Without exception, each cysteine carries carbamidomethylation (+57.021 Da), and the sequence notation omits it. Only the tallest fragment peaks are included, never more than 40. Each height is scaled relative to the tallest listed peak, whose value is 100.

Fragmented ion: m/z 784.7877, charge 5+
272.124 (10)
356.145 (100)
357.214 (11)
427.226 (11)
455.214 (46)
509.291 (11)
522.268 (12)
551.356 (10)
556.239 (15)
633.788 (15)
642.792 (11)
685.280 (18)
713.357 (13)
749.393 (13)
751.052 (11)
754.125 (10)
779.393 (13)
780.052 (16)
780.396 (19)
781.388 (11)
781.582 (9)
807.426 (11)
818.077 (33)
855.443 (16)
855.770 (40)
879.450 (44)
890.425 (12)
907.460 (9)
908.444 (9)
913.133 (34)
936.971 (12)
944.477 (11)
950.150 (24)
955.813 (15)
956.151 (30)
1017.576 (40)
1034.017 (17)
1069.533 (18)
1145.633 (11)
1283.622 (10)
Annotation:
ion	m/z
b3	272.12
b5-NH3	455.21
y19+++	713.36
y20+++	751.05
precursor-NH3^5	781.39
precursor-NH3^5 M+1	781.58
y22+++	818.08
y15++	855.44
y23+++	855.77
y24+++	879.45
b9-H2O	890.43
b9	908.44
y25+++	913.13
y16++	936.97
y26+++	955.81
y26+++ M+1	956.15
y18++	1034.02
y19++	1069.53
Match: VN[+0.9840]GLSSFTTM[+15.9949]QTALNSLAGHYASYANRPLPEALHDR, probability 0.85
PTMs: deamidation on N2 and oxidation on M10
Molecular formula: C170H263N49O56S
Precursor mass error: +1.6 ppm
Explained intensity: 49%
Bonds covered: 12 of 35
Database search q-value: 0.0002
Measured neutral mass: 3918.902 Da
Order not fixed by the main ion series: V1-G3, L4-T9, N15-S16, G19-H20, A22-R36

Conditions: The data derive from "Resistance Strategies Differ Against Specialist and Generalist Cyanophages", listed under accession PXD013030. Sample details: organism: Synechococcus; treatment: cyanophage infection. Proteins were digested with trypsin. Instrument and fragmentation method: Q Exactive, HCD.